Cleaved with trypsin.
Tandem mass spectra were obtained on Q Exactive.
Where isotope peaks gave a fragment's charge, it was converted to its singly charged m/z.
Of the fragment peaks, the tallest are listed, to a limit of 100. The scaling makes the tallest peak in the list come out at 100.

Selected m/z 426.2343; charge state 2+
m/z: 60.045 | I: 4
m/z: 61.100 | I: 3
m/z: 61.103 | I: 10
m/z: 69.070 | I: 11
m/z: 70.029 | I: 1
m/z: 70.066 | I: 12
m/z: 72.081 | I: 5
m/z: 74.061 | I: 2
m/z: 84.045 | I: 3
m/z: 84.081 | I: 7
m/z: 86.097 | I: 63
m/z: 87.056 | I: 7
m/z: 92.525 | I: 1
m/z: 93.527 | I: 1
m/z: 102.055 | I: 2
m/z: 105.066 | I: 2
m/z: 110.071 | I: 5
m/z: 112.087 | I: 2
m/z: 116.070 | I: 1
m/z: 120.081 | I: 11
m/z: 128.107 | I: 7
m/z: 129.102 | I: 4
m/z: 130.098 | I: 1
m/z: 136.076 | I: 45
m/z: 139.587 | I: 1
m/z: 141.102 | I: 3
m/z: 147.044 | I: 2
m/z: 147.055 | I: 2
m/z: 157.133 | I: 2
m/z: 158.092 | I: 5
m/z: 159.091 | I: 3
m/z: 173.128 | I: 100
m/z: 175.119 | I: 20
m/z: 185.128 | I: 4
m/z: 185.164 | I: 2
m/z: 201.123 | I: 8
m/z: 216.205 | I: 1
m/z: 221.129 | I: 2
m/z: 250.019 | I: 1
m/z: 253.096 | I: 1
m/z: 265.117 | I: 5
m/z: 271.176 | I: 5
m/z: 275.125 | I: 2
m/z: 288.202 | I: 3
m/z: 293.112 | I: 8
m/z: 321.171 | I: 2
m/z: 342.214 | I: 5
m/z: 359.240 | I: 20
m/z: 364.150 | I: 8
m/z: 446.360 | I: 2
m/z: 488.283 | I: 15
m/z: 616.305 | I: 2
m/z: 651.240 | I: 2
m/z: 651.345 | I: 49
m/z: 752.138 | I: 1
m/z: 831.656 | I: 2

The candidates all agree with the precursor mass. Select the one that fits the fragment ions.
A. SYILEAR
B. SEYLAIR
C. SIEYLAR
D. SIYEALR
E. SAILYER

D = SIYEALR.

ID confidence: very high, 99%
Interpreted peaks:
m/z 60.045: a1
m/z 84.045: immonium E-18
m/z 86.097: immonium L/I
m/z 102.055: immonium E
m/z 112.087: immonium R-17
m/z 136.076: immonium Y
m/z 157.133: int AL-28
m/z 158.092: y1-17
m/z 173.128: a2
m/z 175.119: y1
m/z 185.128: int AL
m/z 201.123: b2
m/z 265.117: int YE-28
m/z 271.176: y2-17
m/z 288.202: y2
m/z 293.112: int YE
m/z 342.214: y3-17
m/z 359.240: y3
m/z 364.150: int YEA
m/z 488.283: y4
m/z 651.345: y5